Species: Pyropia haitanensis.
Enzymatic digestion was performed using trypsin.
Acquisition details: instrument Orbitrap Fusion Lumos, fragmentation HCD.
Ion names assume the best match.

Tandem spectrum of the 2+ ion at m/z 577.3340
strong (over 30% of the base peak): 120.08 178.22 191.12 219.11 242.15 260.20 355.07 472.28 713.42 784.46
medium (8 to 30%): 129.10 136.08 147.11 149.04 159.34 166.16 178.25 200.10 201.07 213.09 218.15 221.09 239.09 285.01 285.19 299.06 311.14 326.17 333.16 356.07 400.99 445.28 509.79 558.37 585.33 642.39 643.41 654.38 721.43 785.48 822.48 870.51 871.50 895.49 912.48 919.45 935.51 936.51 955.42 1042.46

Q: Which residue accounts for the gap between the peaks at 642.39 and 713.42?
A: Gap: 71.03 | Match: alanine (A) | Residue mass: 71.04

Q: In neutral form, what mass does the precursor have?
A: Result 1152.653 Da; calc: (m/z − 1.00728) × 2.

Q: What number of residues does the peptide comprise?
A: Number of residues: 12.

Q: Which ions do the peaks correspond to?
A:
m/z 147.11: y1
m/z 260.20: y2
m/z 472.28: y4
m/z 642.39: y6
m/z 713.42: y7
m/z 784.46: y8
m/z 242.15: b3
m/z 129.10: y1-18
m/z 895.49: y9-17
m/z 326.17: internal IPD

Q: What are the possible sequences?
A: {"AGLQAAGIPDIK": "99%"}

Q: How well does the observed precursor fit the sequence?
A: The m/z calculates to 577.3324, so the error is +2.7 ppm.

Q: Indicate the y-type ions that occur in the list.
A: y1, y2, y4, y6, y7 and y8.